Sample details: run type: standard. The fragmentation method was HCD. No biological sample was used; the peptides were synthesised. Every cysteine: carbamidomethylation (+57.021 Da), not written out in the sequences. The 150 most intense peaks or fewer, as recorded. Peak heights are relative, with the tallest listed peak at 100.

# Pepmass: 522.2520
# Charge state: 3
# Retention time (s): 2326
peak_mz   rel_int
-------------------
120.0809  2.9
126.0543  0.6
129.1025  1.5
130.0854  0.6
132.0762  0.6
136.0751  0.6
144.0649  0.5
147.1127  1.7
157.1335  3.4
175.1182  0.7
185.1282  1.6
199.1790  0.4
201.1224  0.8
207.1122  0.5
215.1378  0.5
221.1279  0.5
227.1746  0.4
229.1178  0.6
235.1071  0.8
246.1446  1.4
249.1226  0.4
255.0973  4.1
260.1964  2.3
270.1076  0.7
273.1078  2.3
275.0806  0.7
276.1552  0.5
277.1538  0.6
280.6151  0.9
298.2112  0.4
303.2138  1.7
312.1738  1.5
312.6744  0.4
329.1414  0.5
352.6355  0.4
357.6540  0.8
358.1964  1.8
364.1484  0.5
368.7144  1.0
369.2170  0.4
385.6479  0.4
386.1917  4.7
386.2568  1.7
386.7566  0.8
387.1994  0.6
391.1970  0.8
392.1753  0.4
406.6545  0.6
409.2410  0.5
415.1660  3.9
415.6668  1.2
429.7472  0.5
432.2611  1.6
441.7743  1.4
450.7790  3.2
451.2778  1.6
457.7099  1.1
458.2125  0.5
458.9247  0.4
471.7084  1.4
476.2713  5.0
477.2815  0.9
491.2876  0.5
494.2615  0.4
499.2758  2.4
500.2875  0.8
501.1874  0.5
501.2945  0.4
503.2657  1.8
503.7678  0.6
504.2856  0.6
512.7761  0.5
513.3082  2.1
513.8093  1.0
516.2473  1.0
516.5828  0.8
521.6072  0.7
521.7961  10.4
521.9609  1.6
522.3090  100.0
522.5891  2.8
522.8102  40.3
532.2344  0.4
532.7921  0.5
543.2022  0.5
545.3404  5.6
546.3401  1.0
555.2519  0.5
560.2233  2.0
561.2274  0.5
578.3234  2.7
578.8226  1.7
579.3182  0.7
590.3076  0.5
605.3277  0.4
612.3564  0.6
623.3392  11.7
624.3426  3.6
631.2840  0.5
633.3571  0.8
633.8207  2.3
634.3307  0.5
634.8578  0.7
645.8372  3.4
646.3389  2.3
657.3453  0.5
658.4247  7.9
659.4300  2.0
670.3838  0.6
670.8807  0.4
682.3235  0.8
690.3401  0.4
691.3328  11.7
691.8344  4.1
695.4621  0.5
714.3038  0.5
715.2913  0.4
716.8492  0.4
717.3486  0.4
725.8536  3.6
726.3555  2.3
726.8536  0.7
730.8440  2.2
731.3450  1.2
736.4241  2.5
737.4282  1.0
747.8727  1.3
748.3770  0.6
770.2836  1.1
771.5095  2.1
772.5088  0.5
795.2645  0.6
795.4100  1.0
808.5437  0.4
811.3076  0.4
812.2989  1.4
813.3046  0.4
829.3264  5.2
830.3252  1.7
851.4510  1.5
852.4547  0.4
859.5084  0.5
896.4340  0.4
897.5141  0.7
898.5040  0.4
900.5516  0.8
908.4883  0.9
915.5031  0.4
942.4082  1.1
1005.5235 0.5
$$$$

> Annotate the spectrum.
120.0809 imm F, 129.1025 y1-H2O, 130.0854 y1-NH3, 147.1127 y1, 260.1964 y2, 270.1076 int PGD, 275.0806 b2, 280.6151 b4(2+), 312.1738 y5(2+), 312.6744 y5(2+) M+1, 329.1414 b5(2+), 357.6540 b6(2+), 364.1484 int FSE, 368.7144 y6(2+), 369.2170 y6(2+) M+1, 406.6545 b7-NH3(2+), 415.1660 b7(2+), 415.6668 b7(2+) M+1, 471.7084 b8(2+), 476.2713 y4, 494.2615 y9-H2O(2+), 503.2657 y9(2+), 503.7678 y9(2+) M+1, 516.2473 prec-H2O(3+), 516.5828 prec-H2O(3+) M+1, 543.2022 b4-NH3, 560.2233 b4, 561.2274 b4 M+1, 605.3277 y5-H2O, 623.3392 y5, 624.3426 y5 M+1, 645.8372 y11(2+), 646.3389 y11(2+) M+1, 714.3038 b6, 716.8492 y12-H2O(2+), 717.3486 y12-H2O(2+) M+1, 725.8536 y12(2+), 726.3555 y12(2+) M+1, 726.8536 y12(2+) M+2, 736.4241 y6, 737.4282 y6 M+1, 811.3076 b7-H2O, 812.2989 b7-NH3, 813.3046 b7-NH3 M+1, 829.3264 b7, 830.3252 b7 M+1, 851.4510 y7, 852.4547 y7 M+1, 942.4082 b8, 1005.5235 y9

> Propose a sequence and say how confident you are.
NCREPGDIFSELK (prob. 0.99)